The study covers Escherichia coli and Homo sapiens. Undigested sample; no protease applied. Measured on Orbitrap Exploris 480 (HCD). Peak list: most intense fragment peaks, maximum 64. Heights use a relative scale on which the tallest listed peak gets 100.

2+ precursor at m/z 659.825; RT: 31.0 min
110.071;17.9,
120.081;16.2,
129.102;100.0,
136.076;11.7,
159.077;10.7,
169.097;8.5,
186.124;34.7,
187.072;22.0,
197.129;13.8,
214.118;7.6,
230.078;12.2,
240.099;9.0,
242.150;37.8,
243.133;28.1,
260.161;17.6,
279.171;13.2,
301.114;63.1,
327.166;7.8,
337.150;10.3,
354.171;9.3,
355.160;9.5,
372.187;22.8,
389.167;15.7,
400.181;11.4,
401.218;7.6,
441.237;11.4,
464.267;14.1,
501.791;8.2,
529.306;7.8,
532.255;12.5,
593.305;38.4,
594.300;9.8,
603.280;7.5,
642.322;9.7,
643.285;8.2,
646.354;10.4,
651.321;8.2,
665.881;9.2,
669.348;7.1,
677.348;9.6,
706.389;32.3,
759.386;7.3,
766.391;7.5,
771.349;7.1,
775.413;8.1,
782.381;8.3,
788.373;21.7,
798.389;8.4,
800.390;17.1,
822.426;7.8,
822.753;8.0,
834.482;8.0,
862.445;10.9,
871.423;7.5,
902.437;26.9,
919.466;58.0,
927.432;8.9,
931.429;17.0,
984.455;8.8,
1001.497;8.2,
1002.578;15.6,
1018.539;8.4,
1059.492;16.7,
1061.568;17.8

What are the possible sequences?
  ADNVGSKQMQQI (0.99)

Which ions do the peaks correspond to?
260.161 y(2) +QI, 775.413 y(6), 862.445 y(7) +S, 919.466 y(8) +G, 1018.539 y(9) +V, 187.072 b(2) +AD, 301.114 b(3) +N, 400.181 b(4) +V, 800.390 b(8), 931.429 b(9) +M, 1059.492 b(10) +Q, 242.150 y(2)-H2O, 243.133 y(2)-NH3, 902.437 y(8)-NH3, 782.381 b(8)-H2O, 159.077 a(2), 372.187 a(4)